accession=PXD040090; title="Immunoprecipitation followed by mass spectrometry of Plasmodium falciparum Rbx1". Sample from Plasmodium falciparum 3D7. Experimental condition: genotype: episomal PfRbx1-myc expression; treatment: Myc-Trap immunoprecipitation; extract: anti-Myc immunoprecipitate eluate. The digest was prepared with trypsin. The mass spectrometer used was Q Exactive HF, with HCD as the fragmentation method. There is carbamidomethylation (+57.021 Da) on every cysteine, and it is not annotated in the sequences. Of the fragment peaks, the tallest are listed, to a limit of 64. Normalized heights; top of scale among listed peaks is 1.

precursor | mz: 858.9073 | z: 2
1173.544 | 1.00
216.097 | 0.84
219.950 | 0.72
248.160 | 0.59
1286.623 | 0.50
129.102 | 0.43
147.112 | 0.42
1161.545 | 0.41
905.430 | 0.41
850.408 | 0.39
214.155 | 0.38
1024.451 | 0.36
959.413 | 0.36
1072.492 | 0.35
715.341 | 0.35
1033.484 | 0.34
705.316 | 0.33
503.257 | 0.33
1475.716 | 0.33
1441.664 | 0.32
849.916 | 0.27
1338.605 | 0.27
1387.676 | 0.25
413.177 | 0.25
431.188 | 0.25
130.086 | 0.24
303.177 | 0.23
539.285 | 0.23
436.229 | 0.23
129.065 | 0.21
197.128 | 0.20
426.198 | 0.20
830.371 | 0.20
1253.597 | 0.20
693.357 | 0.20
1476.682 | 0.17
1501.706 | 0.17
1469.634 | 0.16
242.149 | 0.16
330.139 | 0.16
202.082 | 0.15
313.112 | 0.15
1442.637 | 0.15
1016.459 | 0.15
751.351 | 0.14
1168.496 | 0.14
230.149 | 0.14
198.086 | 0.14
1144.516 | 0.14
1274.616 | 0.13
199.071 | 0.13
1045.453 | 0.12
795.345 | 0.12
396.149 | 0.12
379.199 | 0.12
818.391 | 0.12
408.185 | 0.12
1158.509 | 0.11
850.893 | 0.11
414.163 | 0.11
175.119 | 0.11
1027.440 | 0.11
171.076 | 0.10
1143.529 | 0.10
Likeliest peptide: TNNTLTIEDSGIGMTK + a sodium ion in place of a proton (+21.982 Da) (site open) (prob. 0.90)
Measured neutral mass: 1715.800 Da
Peak assignments: 147.11 -> y1+, 248.16 -> y2+, 379.20 -> y3+, 436.23 -> y4+, 693.36 -> y7+, 830.37 -> y8+, 959.41 -> y9+, 1072.49 -> y10+, 1173.54 -> y11+, 1286.62 -> y12+, 1387.68 -> y13+, 1501.71 -> y14+, 751.35 -> y14++, 216.10 -> b2+, 330.14 -> b3+, 431.19 -> b4+, 1024.45 -> b9+, 1168.50 -> b11+, 1338.61 -> b13+, 1469.63 -> b14+, 129.10 -> y1-H2O+, 130.09 -> y1-NH3+, 230.15 -> y2-H2O+, 198.09 -> b2-H2O+, 199.07 -> b2-NH3+, 313.11 -> b3-NH3+, 413.18 -> b4-H2O+, 414.16 -> b4-NH3+, 1441.66 -> a14+, 849.92 -> prec-H2O++, 850.41 -> prec-NH3++